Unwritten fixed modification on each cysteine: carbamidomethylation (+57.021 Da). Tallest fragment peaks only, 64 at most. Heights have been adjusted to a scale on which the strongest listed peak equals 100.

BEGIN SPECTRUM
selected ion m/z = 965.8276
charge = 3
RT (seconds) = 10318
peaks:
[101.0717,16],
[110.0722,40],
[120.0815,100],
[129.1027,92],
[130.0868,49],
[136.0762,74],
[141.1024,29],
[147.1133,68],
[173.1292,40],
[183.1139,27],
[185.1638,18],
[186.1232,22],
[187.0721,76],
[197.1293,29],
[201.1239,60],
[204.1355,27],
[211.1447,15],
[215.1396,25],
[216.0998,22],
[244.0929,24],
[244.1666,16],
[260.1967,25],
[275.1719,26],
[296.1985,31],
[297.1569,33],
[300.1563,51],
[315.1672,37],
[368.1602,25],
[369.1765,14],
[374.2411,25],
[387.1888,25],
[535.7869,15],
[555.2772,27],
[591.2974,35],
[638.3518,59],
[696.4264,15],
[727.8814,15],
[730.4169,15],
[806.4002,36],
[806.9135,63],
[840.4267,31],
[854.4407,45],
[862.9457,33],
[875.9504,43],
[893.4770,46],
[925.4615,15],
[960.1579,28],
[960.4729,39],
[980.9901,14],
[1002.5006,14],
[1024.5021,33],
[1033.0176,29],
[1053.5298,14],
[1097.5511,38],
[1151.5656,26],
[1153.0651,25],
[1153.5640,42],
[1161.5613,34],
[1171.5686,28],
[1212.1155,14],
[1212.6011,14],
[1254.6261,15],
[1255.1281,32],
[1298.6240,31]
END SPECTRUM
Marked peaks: {"y1 +K": 147.1133, "y2 +G": 204.1355, "y3 +A": 275.1719, "y4 +V": 374.2411, "y7 +LNE": 730.4169, "y8 +Y": 893.4770, "y9 +M": 1024.5021, "y10 +F": 1171.5686, "b2 +VT": 201.1239, "b3 +N": 315.1672, "b10": 1053.5298, "b11++ +Q": 591.2974, "b15++": 806.4002, "b16++ +L": 862.9457, "y1-H2O": 129.1027, "y1-NH3": 130.0868, "y2-H2O": 186.1232, "y6-H2O++": 300.1563, "y10-H2O": 1153.5640, "b2-H2O": 183.1139, "b3-H2O": 297.1569, "b16-NH3++": 854.4407, "a2": 173.1292, "p-NH3+++": 960.1579, "int(TN)": 216.0998, "int(NE)": 244.0929, "imm. Q": 101.0717, "imm. H": 110.0722, "imm. F": 120.0815, "imm. Y": 136.0762}
Peptide: VTNVKDGTTHQTSLELFMYLNEVAGK 0.99
PTMs: none
Calculated mass: 2894.4484 Da
Protein's organism: Homo sapiens
Observed mass: 2894.461 Da

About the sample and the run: Biological source: Homo sapiens. Experimental condition: method: Q Exactive, LC-MS/MS. Protein cleavage by trypsin. MS/MS fragmentation: HCD.